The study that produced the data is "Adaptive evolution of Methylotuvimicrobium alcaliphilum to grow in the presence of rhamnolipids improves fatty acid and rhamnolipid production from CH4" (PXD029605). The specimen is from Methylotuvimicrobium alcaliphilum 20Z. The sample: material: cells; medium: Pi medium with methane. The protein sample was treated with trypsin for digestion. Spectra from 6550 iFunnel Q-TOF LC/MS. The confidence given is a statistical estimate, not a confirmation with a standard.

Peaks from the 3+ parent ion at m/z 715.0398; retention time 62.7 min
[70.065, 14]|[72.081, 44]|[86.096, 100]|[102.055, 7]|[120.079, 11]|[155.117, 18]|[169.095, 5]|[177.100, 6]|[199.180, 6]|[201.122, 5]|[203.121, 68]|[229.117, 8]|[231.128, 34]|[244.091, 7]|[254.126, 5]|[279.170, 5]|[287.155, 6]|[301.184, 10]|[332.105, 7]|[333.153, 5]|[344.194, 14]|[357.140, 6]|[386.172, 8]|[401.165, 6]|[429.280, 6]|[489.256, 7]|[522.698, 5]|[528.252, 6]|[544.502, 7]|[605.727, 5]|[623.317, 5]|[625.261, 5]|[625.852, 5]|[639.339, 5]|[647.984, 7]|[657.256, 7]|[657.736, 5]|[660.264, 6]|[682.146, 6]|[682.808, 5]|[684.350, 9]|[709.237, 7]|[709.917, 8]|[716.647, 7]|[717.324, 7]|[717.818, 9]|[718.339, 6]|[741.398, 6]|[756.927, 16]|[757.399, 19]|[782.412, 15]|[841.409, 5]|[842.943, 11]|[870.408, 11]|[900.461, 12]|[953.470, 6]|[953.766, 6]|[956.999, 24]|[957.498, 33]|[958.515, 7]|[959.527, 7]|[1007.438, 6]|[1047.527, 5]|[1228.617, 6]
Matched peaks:
mz,ion
301.184,y3
429.280,y4
1047.527,y9
756.927,y14++
842.943,y16++
900.461,y17++
956.999,y18++
344.194,b3
870.408,b9
203.121,a2
169.095,int. PA
201.122,int. LD-CO
229.117,int. LD
244.091,int. EN
401.165,int. LDGD
70.065,imm. P
72.081,imm. V
86.096,imm. L/I
102.055,imm. E
120.079,imm. F
957.498,y18++ iso1
Proposed peptide: VMLDGDPAAIIENEFVKPGK [90%]
PTMs: none | Molecular formula: C96H155N23O30S | Monoisotopic mass: 2142.1031 Da | Precursor mass error: -2.6 ppm | Intensity explained: 56% | Protein: Elongation factor P (efp, G4T1W5) | Protein's organism: Methylotuvimicrobium alcaliphilum | Precursor neutral mass: 2142.098 Da